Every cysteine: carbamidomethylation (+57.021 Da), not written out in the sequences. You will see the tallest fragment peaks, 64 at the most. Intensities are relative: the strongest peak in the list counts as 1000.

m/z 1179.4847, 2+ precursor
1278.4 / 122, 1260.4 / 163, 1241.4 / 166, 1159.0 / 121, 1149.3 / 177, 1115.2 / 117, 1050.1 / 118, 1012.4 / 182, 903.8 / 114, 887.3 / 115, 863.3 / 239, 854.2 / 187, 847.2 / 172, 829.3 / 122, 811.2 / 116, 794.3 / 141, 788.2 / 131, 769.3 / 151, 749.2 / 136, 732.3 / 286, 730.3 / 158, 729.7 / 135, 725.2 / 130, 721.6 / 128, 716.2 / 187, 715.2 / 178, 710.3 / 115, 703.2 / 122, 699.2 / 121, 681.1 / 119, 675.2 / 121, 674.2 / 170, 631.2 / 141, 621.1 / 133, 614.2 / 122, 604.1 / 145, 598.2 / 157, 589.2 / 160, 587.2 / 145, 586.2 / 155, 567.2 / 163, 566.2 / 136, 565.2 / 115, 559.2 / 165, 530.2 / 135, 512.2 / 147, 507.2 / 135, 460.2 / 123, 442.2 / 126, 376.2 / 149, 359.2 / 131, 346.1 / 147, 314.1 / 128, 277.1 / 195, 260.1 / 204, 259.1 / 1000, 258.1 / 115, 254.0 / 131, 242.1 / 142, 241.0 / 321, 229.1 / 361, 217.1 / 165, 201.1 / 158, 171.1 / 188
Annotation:
277.1: y2 +EE
376.2: y3 +V
507.2: b5
621.1: b6 +N
749.2: b7 +Q
863.3: b8 +N
1149.3: b11 +GND
847.2: y8-H2O
604.1: b6-NH3
732.3: b7-NH3
1260.4: b12-NH3
259.1: y2-H2O or y5-NH3^2+
Interpretation: FTSGNNQNGNDQSEETTSAVEE (confidence 90%)
Explained intensity: 27%
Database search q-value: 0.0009
Protein match: Uncharacterized protein (Tery_0741, Q118A2)
Organism: Trichodesmium erythraeum
Measured neutral mass: 2356.955 Da

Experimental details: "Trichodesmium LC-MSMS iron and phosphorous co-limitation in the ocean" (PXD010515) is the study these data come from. Organism of origin: Trichodesmium erythraeum IMS101. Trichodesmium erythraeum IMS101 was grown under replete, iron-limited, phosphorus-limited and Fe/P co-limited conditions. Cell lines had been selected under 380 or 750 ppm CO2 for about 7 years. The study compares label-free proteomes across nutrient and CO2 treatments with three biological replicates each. Conditions of this sample: strain: IMS101. Proteolysis: trypsin. Source instrument: Orbitrap Fusion. Fragment masses are of low resolution, good to about 0.5 m/z.